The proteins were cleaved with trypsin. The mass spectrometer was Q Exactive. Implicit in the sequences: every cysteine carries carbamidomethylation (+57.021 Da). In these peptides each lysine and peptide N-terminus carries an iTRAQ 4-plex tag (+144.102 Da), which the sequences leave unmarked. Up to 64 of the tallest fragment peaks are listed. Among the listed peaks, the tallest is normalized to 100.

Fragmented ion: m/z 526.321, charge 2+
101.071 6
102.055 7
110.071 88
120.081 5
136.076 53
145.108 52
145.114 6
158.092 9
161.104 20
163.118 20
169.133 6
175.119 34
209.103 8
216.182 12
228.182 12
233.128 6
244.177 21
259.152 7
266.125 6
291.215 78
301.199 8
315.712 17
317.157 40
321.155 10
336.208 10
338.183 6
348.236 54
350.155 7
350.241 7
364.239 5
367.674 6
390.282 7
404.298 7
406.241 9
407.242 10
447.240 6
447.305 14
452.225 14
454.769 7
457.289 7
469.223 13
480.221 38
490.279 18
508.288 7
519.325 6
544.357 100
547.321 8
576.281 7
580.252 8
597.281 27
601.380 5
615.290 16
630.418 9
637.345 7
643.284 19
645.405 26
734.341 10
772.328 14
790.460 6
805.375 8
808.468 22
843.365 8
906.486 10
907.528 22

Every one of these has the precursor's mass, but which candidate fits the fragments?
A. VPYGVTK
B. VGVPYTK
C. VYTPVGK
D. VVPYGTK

Candidate C, VYTPVGK.

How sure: 0.99
Fragment ions:
ion	m/z
Y immonium	136.08
cleaved tag	145.11
a1	216.18
b1	244.18
y1	291.22
y2	348.24
b2	407.24
y3	447.31
b3-H2O	490.28
b3	508.29
y4	544.36
y5	645.41
y6-H2O	790.46
y6	808.47